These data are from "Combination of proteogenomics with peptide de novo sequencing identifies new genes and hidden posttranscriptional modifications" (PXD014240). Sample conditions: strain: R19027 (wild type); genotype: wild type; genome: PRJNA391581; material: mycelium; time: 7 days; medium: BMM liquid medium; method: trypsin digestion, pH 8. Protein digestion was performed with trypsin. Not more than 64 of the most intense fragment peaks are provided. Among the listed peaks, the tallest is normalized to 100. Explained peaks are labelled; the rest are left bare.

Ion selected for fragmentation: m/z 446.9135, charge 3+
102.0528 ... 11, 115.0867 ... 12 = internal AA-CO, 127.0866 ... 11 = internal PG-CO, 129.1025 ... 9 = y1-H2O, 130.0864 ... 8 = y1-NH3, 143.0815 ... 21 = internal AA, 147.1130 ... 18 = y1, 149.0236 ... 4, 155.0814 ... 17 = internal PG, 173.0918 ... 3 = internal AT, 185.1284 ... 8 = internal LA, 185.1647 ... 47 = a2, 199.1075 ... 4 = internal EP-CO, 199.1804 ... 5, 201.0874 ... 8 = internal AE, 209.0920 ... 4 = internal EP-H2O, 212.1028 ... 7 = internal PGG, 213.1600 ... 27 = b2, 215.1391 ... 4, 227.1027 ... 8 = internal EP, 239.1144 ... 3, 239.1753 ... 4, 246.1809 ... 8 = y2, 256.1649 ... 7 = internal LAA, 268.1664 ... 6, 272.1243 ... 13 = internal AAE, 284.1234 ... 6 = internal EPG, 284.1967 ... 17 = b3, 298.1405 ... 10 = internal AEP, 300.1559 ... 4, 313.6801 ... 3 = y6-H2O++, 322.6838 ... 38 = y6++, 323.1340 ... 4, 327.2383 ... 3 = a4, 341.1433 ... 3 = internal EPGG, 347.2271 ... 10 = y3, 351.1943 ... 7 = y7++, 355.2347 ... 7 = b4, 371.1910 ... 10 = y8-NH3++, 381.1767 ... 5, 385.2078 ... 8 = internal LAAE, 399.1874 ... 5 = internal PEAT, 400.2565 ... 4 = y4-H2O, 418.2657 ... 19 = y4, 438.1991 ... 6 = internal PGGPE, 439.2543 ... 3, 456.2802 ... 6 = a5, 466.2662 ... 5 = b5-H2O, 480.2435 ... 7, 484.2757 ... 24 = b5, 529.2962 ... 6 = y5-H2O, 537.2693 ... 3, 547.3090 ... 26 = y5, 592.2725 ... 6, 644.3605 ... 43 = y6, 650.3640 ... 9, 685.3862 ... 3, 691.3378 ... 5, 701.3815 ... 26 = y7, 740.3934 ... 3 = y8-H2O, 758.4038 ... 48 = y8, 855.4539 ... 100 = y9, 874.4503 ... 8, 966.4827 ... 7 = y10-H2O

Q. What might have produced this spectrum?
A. VLAAEPGGPEATVK (almost certain, 99%)

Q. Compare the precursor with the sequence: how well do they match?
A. Against the calculated m/z of 446.9136, the error is -0.3 ppm.

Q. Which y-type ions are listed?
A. y1, y2, y3, y4, y5, y6, y7, y8 and y9.